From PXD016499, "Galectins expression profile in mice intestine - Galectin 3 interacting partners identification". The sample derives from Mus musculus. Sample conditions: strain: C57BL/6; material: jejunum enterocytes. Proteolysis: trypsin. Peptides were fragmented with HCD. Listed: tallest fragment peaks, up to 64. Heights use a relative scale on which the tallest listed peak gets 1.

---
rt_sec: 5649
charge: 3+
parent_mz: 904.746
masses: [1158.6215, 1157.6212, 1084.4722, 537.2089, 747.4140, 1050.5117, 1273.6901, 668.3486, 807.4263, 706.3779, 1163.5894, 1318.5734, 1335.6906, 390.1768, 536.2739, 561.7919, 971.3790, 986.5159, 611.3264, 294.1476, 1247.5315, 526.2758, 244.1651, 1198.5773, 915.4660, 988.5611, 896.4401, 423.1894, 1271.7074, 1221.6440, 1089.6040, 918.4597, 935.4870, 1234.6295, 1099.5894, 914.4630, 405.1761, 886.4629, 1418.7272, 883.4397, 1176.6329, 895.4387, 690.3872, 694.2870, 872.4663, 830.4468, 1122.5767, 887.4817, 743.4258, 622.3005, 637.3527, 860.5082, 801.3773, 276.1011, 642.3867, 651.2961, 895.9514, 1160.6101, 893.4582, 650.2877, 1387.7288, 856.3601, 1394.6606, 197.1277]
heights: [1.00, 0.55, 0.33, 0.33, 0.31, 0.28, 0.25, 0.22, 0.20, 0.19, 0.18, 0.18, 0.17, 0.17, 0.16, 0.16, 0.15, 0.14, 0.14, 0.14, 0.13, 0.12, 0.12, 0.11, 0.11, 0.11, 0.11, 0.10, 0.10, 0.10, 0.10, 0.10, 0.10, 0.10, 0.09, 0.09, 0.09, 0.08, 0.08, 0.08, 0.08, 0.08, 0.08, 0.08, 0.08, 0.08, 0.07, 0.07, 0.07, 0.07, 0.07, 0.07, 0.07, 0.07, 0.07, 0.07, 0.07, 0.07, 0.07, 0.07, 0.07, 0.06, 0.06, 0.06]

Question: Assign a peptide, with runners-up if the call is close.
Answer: TATN(+0.98)GHC(+57.02)IDIYAC(+57.02)ALDQTGLLEM(+15.99)K
Confidence: 0.90

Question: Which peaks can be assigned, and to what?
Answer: 294.1476 y2; 423.1894 y3; 536.2739 y4; 706.3779 y6; 807.4263 y7; 935.4870 y8; 1050.5117 y9; 1163.5894 y10; 1234.6295 y11; 1394.6606 y12; 856.3601 b8; 971.3790 b9; 1084.4722 b10; 1247.5315 b11; 1318.5734 b12; 405.1761 y3-H2O; 743.4258 y7-CH4SO; 918.4597 y8-NH3; 986.5159 y9-CH4SO; 1099.5894 y10-CH4SO

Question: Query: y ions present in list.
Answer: y2, y3, y4, y6, y7, y8, y9, y10, y11 and y12.

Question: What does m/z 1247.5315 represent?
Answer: Assignment for m/z 1247.5315: b11, i.e. the first 11 residues (TATNGHCIDIY), charge 1+.